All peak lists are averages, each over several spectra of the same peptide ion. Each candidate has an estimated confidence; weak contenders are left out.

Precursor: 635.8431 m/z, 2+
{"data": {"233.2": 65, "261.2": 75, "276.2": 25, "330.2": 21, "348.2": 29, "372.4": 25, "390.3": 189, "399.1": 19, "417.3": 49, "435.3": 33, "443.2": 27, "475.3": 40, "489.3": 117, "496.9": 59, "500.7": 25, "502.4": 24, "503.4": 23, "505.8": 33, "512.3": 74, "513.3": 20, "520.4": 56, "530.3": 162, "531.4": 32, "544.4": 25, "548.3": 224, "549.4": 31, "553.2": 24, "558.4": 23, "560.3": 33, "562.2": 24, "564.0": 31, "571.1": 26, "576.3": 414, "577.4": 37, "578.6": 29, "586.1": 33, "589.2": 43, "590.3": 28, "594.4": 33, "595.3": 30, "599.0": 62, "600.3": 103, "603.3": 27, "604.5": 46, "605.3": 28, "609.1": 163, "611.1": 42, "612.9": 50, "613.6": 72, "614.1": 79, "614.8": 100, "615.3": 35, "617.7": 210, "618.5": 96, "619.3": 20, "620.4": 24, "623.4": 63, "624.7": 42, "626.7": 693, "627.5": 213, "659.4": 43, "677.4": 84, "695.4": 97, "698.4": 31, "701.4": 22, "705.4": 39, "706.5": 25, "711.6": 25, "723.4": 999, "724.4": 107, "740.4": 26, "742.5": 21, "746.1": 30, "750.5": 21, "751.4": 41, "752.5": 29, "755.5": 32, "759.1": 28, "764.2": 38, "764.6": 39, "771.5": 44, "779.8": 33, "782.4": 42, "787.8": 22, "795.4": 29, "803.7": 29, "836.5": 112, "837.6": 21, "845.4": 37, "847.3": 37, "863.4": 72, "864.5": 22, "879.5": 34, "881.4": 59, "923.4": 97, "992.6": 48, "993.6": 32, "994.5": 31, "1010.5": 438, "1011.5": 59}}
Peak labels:
y2+: 276.2
y3+: 390.3
y4+: 489.3
y5+: 576.3
y6+: 723.4
y7+: 836.5
y8+: 923.4
y9+: 1010.5
b2+: 261.2
b3+: 348.2
b4+: 435.3
b5+: 548.3
b6+: 695.4
b7+: 782.4
b8+: 881.4
y6-H2O+: 705.4
b3-H2O+: 330.2
b4-H2O+: 417.3
b5-H2O+: 530.3
b6-H2O+: 677.4
a2+: 233.2
precursor-H2O++: 626.7
b5-H2O+ 13C: 531.4
b5+ 13C: 549.4
y5+ 13C: 577.4
y6+ 13C: 724.4
y7+ 13C: 837.6
y9+ 13C: 1011.5
Call: FLSSLFSVNTR 99%
Elemental formula: C58H91N15O17 | Theoretical neutral mass: 1269.6717 Da | Matched intensity: 58% | Bond coverage: 8 of 10 | Protein: Endocytosis protein end4 (end4, Q9P6L5) | Protein positions: 805-815 | Order taken from the database: F1-L2, T10-R11

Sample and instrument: The sample comes from Schizosaccharomyces pombe. Fragmented using CID. Fragment masses are of low resolution, good to about 0.5 m/z.